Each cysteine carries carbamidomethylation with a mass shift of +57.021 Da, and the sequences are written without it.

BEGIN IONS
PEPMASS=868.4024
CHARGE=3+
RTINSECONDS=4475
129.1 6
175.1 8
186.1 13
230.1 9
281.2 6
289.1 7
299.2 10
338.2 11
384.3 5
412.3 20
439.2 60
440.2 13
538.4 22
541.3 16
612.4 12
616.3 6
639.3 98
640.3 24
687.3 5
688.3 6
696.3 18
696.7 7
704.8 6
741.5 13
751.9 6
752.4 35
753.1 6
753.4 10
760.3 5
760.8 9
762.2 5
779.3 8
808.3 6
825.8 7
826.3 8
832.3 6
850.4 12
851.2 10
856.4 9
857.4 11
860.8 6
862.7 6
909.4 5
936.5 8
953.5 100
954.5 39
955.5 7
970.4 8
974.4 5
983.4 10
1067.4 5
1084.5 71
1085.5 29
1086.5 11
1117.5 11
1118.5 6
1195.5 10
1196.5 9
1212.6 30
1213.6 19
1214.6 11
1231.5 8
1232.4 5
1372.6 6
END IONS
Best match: GKLIEAEDNM(ox)NCQMSNITVTYR [0.99]
Theoretical neutral mass: 2602.1826 Da; Precursor mass error: +1.1 ppm; Share of listed intensity explained: 80%; Bonds covered: 19 of 21; Taxon: Homo sapiens; Neutral mass: 2602.185 Da
Identified fragments:
  175.1 y1
  186.1 b2
  281.2 b3-H2O
  299.2 b3
  338.2 y2
  384.3 a4
  412.3 b4
  439.2 y3
  440.2 y3 iso1
  538.4 y4
  541.3 b5
  612.4 b6
  616.3 b11 2+
  639.3 y5
  640.3 y5 iso1
  696.3 b12 2+
  741.5 b7
  752.4 y6
  760.8 b13 2+
  808.3 y13-H2O 2+
  826.3 b14 2+
  856.4 b8
  862.7 precursor-H2O 3+
  936.5 y8-NH3
  953.5 y8
  954.5 y8 iso1
  970.4 b9
  983.4 b17 2+
  1067.4 y9-NH3
  1084.5 y9
  1085.5 y9 iso1
  1117.5 b10
  1118.5 b10 iso1
  1195.5 y10-NH3
  1196.5 y10-NH3 iso1
  1212.6 y10
  1231.5 b11
  1232.4 b11 iso1
  1372.6 y11

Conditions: Sample origin: Homo sapiens. Protease for the digest: trypsin. The measurements used Orbitrap Fusion Lumos as the mass spectrometer and HCD for fragmentation. Expect fragment mass errors of up to 0.5 m/z.